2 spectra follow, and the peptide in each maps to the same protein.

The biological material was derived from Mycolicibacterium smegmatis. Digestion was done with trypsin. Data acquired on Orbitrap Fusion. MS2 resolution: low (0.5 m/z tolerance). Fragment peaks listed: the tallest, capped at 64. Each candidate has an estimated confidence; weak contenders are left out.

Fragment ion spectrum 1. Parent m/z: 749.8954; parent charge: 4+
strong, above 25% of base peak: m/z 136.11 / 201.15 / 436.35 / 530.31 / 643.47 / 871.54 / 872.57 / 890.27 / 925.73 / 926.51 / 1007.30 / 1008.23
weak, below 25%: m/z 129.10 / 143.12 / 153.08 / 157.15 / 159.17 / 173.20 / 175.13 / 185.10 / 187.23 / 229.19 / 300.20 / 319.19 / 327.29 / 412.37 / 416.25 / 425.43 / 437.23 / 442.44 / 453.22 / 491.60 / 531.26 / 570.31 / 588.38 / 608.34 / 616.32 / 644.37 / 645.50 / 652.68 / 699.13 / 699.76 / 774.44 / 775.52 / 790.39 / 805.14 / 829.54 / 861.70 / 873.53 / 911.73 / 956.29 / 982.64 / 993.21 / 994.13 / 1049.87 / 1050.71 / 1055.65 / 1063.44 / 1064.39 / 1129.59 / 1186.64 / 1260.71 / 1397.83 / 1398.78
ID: NRPSDTVLVFMHPIGGGAYLPMINGLAR (0.99)
Explained peaks:
- 175.13: y1
- 416.25: y4
- 530.31: y5
- 643.47: y6
- 774.44: y7
- 871.54: y8
- 436.35: y8(2+)
- 185.10: b3(2+)
- 570.31: b5
- 442.44: b8(2+)
- 982.64: b9
- 1129.59: b10
- 1260.71: b11
- 1397.83: b12
- 861.70: b16(2+)
- 890.27: b17(2+)
- 925.73: b18(2+)
- 1007.30: b19(2+)
- 1063.44: b20(2+)
- 157.15: y1-H2O
- 229.19: y2-NH3
- 136.11: imm(Y)
- 531.26: y5+i
- 644.37: y6+i
- 872.57: y8+i
- 1398.78: b12+i

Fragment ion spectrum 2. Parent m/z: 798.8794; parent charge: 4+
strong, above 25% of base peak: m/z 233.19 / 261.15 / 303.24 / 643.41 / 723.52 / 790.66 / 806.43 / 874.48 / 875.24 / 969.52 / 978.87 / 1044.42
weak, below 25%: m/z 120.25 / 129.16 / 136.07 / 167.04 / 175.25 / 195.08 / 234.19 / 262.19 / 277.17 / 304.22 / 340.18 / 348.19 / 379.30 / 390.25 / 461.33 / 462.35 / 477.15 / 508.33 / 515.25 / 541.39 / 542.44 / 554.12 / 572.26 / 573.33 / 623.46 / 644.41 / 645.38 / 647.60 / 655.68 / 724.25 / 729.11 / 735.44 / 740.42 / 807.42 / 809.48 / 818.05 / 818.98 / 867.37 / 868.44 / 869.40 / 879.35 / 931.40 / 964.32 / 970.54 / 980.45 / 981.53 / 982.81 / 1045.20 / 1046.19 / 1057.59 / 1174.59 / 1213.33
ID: LFEAIGHPDKEMHEIPGANHYYAGPDQR (0.99)
Explained peaks:
- 175.25: y1
- 303.24: y2
- 515.25: y4
- 572.26: y5
- 643.41: y6
- 806.43: y7
- 969.52: y8
- 723.52: y13(2+)
- 1213.33: y21(2+)
- 261.15: b2
- 390.25: b3
- 461.33: b4
- 980.45: b9
- 818.05: b14(2+)
- 1044.42: b19(2+)
- 233.19: a2
- 740.42: a7
- 874.48: b15(2+) or b23(3+)
- 120.25: imm(F)
- 136.07: imm(Y)
- 462.35: b4+i
- 573.33: y5+i
- 807.42: y7+i
- 970.54: y8+i
- 981.53: b9+i

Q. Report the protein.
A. Alpha/beta hydrolase fold protein (MSMEI_2029, I7FAC0).

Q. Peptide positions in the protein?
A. NRPSDTVLVFMHPIGGGAYLPMINGLAR (50-77), LFEAIGHPDKEMHEIPGANHYYAGPDQR (349-376).

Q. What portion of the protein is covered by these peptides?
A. covered=56; length=409 residues; coverage=14%